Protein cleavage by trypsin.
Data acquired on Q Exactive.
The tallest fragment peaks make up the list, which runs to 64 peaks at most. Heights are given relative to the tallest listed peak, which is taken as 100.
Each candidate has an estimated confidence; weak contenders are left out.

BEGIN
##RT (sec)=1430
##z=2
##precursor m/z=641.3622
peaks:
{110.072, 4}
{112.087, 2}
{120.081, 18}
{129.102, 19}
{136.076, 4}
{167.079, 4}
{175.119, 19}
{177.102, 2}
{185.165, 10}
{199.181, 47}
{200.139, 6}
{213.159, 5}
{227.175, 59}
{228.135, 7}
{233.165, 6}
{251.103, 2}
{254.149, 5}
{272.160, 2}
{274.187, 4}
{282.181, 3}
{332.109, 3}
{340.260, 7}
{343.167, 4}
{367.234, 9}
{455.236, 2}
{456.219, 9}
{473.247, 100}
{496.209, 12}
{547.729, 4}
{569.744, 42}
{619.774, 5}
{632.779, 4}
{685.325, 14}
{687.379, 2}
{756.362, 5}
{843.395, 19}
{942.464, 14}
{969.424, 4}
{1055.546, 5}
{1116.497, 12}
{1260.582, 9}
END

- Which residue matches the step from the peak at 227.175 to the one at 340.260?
  With a residue mass of 113.084, leucine or isoleucine (L/I) matches the gap of 113.085.

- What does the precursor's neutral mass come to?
  1280.710 Da, found by subtracting 1.00728 from the m/z and multiplying the difference by 2.

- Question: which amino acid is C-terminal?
  R, that is, arginine.

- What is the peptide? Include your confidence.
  {"LLIVSAPDPSNR": "very strong, 99%"}

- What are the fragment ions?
  y1 (175.12); y4 (473.25); y6 (685.33); y6²⁺ (343.17); y7 (756.36); y8 (843.40); y9 (942.46); y10 (1055.55); b2 (227.18); b3 (340.26); y4-H2O (455.24); y4-NH3 (456.22); a2 (199.18); IV-CO internal (185.17); IV internal (213.16); immonium R-NH3 (112.09)

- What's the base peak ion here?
  Ion: y4. m/z: 473.247. Corresponds to the last 4 residues (PSNR), charge 1+.

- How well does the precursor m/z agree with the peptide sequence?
  The m/z should be 641.3617 in theory, so the error is +0.8 ppm.